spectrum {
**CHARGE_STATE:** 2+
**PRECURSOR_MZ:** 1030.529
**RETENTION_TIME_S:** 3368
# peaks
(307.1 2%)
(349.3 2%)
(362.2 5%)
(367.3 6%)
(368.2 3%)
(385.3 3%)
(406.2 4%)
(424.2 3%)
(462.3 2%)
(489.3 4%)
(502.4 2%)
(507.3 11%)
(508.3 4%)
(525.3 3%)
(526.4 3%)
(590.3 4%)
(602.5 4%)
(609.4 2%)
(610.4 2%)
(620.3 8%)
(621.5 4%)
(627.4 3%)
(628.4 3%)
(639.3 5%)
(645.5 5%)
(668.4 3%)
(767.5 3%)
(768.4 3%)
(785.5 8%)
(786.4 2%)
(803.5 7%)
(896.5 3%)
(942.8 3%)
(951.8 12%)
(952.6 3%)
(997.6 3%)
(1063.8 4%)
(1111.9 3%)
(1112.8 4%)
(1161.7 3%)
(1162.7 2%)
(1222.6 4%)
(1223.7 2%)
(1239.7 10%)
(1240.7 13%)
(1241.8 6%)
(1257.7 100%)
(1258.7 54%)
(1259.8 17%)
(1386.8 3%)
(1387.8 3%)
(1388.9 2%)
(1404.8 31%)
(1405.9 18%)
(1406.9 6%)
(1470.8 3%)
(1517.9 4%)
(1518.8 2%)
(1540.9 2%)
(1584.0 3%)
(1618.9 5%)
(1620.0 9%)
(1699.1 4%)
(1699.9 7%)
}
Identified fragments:
m/z 362.2: y3 +TNK
m/z 590.3: y5 +LD
m/z 1257.7: y11
m/z 1404.8: y12 +F
m/z 1517.9: y13 +L
m/z 1618.9: y14 +T
m/z 951.8: y17++ +PSV
m/z 803.5: b8
m/z 997.6: b10 +PP
m/z 1470.8: b14
m/z 1584.0: b15 +L
m/z 1239.7: y11-H2O
m/z 1240.7: y11-NH3
m/z 620.3: y11-H2O++
m/z 1386.8: y12-H2O
m/z 1387.8: y12-NH3
m/z 1699.9: y15-H2O
m/z 424.2: b5-H2O
m/z 525.3: b6-H2O
m/z 785.5: b8-H2O
m/z 1241.8: y11-NH3 isotope
m/z 1258.7: y11 isotope
m/z 1388.9: y12-NH3 isotope
m/z 1405.9: y12 isotope
m/z 1518.8: y13 isotope
Best hit: SAPSVTLFPPSKEELDTNK (0.99)
Theoretical neutral mass: 2059.0474 Da
Explained intensity: 67%
Bond coverage: 9 of 18
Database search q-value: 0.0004
From protein: Ig-like domain-containing protein (JEQ12_007521, A0A836CU14)
Location: 354-372
Species: Ovis aries
Precursor neutral mass: 2059.043 Da

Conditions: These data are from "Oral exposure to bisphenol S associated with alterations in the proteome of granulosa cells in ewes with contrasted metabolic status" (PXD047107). Source organism: Ovis aries. Granulosa cells lysed in SDS buffer; 50 µg protein run on SDS-PAGE, cut into 4 strips, in-gel reduced, alkylated, trypsin digested, C18 cleaned; nanoLC (C18, 90 min gradient) on LTQ Orbitrap Velos Pro, positive DDA top-20 CID. Experimental condition: strain: Ile-de-France; material: granulosa cells from preovulatory follicles; fraction: gel band 4. Protein digestion was performed with trypsin. For these measurements the instrument was LTQ Orbitrap Velos. MS2 resolution: low (0.5 m/z tolerance).